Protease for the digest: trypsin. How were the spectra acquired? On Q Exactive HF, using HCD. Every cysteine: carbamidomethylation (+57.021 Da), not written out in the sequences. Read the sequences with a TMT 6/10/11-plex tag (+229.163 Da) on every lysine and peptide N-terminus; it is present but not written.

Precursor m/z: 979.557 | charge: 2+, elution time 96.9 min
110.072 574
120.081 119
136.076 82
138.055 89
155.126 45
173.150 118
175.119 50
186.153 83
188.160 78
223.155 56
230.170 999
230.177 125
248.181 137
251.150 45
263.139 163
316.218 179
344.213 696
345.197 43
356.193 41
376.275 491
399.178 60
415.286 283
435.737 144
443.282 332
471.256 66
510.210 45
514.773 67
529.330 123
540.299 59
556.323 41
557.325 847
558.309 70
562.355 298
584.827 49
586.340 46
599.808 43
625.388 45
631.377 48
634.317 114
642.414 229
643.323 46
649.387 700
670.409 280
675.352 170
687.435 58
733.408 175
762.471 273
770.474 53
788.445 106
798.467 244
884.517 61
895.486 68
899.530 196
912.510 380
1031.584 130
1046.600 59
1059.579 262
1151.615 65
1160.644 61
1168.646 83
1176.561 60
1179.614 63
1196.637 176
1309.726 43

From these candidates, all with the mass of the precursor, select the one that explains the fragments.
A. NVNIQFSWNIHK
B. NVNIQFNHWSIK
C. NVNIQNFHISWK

C, that is, NVNIQNFHISWK.

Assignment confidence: 0.99
Matched peaks: [(110.072, "immonium H"), (120.081, "immonium F"), (223.155, "HI-CO internal"), (230.170, "tag ion"), (251.150, "HI internal"), (316.218, "a1"), (344.213, "b1"), (356.193, "NIQ internal"), (376.275, "y1"), (399.178, "NFH internal"), (415.286, "a2"), (443.282, "b2"), (529.330, "a3"), (540.299, "b3-NH3"), (557.325, "b3"), (562.355, "y2"), (631.377, "y3-H2O"), (642.414, "a4"), (649.387, "y3"), (670.409, "b4"), (762.471, "y4"), (770.474, "a5"), (798.467, "b5"), (884.517, "a6"), (895.486, "b6-NH3"), (899.530, "y5"), (912.510, "b6"), (1031.584, "a7"), (1046.600, "y6"), (1059.579, "b7"), (1160.644, "y7"), (1168.646, "a8"), (1179.614, "b8-NH3"), (1196.637, "b8"), (1309.726, "b9")]